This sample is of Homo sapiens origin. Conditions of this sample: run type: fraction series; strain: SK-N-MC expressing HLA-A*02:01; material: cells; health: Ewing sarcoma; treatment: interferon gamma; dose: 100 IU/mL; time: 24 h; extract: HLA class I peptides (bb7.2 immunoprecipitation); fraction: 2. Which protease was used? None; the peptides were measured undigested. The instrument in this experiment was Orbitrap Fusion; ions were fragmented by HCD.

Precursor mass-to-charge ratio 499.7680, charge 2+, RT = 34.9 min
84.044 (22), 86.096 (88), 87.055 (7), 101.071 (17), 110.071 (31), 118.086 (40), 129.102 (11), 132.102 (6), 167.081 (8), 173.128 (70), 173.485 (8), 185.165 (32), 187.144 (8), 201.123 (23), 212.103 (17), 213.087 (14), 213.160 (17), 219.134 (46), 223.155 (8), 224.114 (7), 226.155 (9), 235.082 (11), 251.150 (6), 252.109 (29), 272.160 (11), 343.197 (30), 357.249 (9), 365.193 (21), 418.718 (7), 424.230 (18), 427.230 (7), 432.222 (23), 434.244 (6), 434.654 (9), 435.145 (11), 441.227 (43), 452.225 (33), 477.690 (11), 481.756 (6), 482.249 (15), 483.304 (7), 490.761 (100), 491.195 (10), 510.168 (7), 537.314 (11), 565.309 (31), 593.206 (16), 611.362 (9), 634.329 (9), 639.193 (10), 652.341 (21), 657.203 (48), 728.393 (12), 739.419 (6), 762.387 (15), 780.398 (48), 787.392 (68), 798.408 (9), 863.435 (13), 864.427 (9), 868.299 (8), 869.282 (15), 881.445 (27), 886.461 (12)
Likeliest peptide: SINHISQTV 99%
Molecular formula: C42H71N13O15
Calculated monoisotopic mass: 997.5193 Da
Precursor error: +2.2 ppm
Backbone bonds with an ion: 6 of 8
Observed mass: 997.521 Da
What each peak is:
- y_1, 118.086
- y_2, 219.134
- y_7, 798.408
- b_2, 201.123
- b_4, 452.225
- b_5, 565.309
- b_6, 652.341
- b_7, 780.398
- b_8, 881.445
- b_8 2+, 441.227
- b_6-H2O, 634.329
- b_7-H2O, 762.387
- b_8-H2O, 863.435
- b_8-NH3, 864.427
- b_8-H2O 2+, 432.222
- a_2, 173.128
- a_4, 424.230
- a_5, 537.314
- p-H2O 2+, 490.761
- int. HI-CO, 223.155
- int. NH-CO, 224.114
- int. HI, 251.150
- int. NH, 252.109
- int. INH, 365.193
- imm. Q-NH3, 84.044
- imm. L/I, 86.096
- imm. N, 87.055
- imm. Q, 101.071
- imm. H, 110.071